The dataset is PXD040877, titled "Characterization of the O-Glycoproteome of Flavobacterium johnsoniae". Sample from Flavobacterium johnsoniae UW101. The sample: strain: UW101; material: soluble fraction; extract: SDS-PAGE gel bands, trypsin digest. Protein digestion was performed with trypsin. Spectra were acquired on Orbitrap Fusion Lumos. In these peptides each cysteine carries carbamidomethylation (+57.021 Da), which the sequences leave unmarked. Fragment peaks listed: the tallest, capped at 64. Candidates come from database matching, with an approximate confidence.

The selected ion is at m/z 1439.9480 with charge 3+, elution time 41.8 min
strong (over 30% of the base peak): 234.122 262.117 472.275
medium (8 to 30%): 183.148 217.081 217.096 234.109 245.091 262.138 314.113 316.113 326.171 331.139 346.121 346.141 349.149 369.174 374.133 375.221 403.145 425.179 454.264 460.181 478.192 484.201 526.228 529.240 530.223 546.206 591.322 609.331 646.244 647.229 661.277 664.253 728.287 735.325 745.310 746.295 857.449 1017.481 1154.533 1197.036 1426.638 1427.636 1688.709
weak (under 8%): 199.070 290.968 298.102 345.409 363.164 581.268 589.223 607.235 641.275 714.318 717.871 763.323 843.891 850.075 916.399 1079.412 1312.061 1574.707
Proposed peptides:
#1 NFSEEGVFNYFNTFNDTNNTGAFNFGTNHCTFHPLDK | fairly high, 90%
Molecular formula: C193H261N51O62S
Calculated monoisotopic mass: 4316.8559 Da
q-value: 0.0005
Protein match: Transcriptional regulator, XRE family (Fjoh_3720, A5FDI5)
Location: 69-105
Taxon: Flavobacterium johnsoniae
Observed mass: 4316.822 Da
Order not fixed by the main ion series: N1-F2, F8-D16, T17-F25, G26-N28, T31-F32, D36-K37
Assigned peaks: {"199.070": "internal SE-H2O", "217.081": "internal SE", "234.122": "a2", "245.091": "b2-NH3", "262.117": "b2", "262.138": "y2", "298.102": "internal EEG-H2O", "316.113": "internal EEG", "326.171": "internal PLD", "331.139": "b3-H2O", "346.121": "internal SEE", "349.149": "b3", "363.164": "internal FNT", "375.221": "y3", "403.145": "internal SEEG", "425.179": "internal FNY", "454.264": "y4-H2O", "460.181": "b4-H2O", "472.275": "y4", "478.192": "b4", "526.228": "internal YFNT", "589.223": "b5-H2O", "591.322": "y5-H2O", "607.235": "b5", "609.331": "y5", "646.244": "b6-H2O", "647.229": "b6-NH3", "664.253": "b6", "735.325": "a7", "745.310": "b7-H2O", "746.295": "b7-NH3", "763.323": "b7", "857.449": "y7", "1017.481": "y8", "1154.533": "y9", "1197.036": "y21^2+", "1426.638": "y12", "1427.636": "y12 iso1"}